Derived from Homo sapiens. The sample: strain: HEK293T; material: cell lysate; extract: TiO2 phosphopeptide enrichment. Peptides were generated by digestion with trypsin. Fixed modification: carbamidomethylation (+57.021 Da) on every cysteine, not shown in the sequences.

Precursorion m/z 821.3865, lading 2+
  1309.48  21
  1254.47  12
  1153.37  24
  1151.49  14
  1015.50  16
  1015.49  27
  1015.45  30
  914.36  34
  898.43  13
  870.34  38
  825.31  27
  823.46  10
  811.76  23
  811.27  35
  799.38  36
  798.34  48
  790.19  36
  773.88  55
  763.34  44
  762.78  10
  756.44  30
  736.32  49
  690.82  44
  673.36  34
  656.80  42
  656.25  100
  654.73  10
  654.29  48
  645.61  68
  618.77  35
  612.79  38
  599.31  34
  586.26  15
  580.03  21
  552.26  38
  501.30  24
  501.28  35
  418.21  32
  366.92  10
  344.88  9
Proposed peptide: AVDNQVY(+79.97)VATASPAR
Confidence: highly likely, 90%
Competing matches: none found
Molecular formula: C67H109N20O26P
Intensity explained: 18%
Bond coverage: 5 of 14
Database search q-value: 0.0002
Order not fixed by the main ion series: A1-V2, D3-V6, A9-T10, A11-R15
Ions assigned:
501.28  y5+
612.79  y11-H2O++
673.36  y7+
736.32  y13++
870.34  b7+
1015.45  y9+